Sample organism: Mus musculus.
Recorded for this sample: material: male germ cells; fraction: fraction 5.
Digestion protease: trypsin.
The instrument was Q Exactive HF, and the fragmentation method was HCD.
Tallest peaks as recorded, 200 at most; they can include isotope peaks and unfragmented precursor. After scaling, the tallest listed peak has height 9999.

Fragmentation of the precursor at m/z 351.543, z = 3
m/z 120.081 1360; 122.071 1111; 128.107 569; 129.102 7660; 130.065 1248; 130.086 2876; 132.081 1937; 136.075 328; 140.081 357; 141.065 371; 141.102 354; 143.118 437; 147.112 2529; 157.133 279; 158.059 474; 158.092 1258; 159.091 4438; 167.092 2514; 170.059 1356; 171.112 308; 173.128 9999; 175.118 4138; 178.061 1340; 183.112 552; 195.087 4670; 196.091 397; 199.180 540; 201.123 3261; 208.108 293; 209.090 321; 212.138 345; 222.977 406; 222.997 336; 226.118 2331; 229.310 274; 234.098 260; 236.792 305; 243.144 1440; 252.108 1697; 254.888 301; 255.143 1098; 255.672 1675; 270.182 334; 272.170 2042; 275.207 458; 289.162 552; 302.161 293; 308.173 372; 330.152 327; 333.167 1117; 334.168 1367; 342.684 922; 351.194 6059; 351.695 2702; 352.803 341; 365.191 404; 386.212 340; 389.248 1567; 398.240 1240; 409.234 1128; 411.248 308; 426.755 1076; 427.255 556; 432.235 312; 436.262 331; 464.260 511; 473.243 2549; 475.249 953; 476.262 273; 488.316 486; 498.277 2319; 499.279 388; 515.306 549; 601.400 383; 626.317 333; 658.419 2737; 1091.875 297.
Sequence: SLGHGLVNKK
Match confidence: confident
Calculated monoisotopic mass: 1051.6138 Da | Intensity explained: 37% | From protein: WD repeat domain 36 (Wdr36, Q3TAQ9) | Location: 364-373 | Protein's organism: Mus musculus | Precursor neutral mass: 1051.607 Da | Residues whose order the peaks leave open: S1-L2
Explained peaks:
173.128,a2
129.102,y1-H2O
201.123,b2
130.086,y1-NH3
658.419,y6
147.112,y1
252.108,internal GHG
389.248,y3
398.240,y7++
426.755,y8++
427.255,y8++ 13C
183.112,b2-H2O
488.316,y4
275.207,y2
365.191,internal LGHG
601.400,y5
308.173,internal LGH
270.182,internal GLV